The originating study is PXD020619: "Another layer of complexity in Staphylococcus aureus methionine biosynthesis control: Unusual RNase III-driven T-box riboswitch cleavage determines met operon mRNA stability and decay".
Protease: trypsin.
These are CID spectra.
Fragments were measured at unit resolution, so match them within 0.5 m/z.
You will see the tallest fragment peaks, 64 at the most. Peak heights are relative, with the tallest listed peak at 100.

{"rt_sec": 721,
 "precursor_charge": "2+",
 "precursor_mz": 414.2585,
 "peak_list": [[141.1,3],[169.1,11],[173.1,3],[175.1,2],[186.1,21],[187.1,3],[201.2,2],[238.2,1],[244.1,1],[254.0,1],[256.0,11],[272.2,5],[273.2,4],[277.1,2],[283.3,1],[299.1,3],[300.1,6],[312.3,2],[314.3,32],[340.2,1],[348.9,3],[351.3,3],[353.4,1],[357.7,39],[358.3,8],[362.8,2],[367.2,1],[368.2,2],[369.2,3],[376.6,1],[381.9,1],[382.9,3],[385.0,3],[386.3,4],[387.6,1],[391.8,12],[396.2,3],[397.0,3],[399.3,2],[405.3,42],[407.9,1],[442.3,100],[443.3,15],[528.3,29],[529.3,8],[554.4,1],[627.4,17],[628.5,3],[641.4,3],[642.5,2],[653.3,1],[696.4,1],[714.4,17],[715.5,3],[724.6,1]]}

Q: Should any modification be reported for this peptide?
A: Yes, it bears carbamidomethylation on K3.

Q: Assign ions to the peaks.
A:
173.1	a2
175.1	y1
201.2	b2
314.3	y5++
357.7	y6++
358.3	a3
368.2	b3-H2O
369.2	b3-NH3
386.3	b3
405.3	precursor-H2O++
442.3	y4
443.3	y4 M+1
627.4	y5
628.5	y5 M+1
714.4	y6
715.5	y6 M+1

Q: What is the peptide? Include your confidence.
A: ISK(cam)PGLR
Match confidence: 0.90

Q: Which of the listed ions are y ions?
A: y1, y4, y5 and y6.

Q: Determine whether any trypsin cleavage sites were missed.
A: Zero.

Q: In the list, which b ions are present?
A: b2 and b3.

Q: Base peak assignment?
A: The identity of the m/z 442.3 peak is y4: the last 4 residues (PGLR), charge 1+.